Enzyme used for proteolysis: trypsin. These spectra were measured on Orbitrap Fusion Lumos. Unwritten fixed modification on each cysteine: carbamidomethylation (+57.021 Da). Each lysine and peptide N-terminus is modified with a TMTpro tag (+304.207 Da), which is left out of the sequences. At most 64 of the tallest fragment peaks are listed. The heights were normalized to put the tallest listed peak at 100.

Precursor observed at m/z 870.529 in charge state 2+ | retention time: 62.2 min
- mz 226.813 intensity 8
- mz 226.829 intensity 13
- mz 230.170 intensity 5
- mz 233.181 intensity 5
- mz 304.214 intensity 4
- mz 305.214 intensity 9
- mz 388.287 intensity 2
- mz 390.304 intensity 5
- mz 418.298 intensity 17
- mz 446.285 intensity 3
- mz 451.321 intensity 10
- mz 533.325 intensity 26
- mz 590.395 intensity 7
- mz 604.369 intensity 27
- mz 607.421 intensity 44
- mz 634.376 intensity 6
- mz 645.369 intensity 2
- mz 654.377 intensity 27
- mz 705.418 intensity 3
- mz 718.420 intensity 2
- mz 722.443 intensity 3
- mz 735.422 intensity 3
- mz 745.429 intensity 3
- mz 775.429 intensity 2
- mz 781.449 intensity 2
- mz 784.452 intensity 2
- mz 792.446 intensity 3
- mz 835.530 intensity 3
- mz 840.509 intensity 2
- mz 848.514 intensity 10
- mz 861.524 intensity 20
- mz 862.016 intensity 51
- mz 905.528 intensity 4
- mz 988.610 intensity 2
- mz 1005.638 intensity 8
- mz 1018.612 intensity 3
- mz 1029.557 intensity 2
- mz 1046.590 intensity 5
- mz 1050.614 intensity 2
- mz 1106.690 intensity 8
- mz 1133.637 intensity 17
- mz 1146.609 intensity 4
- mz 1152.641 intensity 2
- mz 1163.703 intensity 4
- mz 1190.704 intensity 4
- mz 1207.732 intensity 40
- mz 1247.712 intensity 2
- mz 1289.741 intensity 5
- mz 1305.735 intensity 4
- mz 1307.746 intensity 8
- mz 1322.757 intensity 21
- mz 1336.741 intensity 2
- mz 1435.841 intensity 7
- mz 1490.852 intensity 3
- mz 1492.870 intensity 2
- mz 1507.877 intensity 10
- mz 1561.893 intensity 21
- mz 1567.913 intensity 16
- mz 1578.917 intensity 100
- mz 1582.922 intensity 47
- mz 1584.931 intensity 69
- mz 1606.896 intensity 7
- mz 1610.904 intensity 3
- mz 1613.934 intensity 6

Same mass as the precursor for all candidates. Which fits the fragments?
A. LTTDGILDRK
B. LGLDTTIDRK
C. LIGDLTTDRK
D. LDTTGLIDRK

D = LDTTGLIDRK. Matched b and y ions: 14 for A, 12 for B, 10 for C and 19 for D.

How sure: very high
Annotation:
- whole tag, 305.21
- a1, 390.30
- b1, 418.30
- y1, 451.32
- b2, 533.33
- y2-NH3, 590.40
- y8(2+), 604.37
- y2, 607.42
- b3, 634.38
- b9(2+), 645.37
- y3-NH3, 705.42
- y3, 722.44
- b4, 735.42
- b5, 792.45
- y4, 835.53
- prec-H2O(2+), 861.52
- prec-NH3(2+), 862.02
- b6, 905.53
- y6-NH3, 988.61
- y6, 1005.64
- b7, 1018.61
- y7, 1106.69
- b8, 1133.64
- y8-NH3, 1190.70
- y8, 1207.73
- b9, 1289.74
- y9-NH3, 1305.74
- y9, 1322.76